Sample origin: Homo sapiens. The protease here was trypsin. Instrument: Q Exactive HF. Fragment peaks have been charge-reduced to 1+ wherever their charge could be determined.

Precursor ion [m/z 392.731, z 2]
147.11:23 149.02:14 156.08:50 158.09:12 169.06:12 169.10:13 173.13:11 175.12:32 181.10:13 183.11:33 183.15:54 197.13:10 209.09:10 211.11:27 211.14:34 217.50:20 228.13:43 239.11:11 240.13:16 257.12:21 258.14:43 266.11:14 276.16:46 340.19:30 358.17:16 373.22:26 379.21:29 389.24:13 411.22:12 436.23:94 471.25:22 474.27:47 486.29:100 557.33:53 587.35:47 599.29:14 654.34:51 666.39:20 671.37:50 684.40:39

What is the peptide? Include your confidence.
1) LNAPIEK 99%

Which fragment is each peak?
y1 (147.11) | y2 (276.16) | y3 (389.24) | y4 (486.29) | y5 (557.33) | y6 (671.37) | b2 (228.13) | y2-H2O (258.14) | y6-NH3 (654.34) | b2-NH3 (211.11) | int PIE (340.19) | int APIE (411.22)

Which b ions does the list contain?
b2.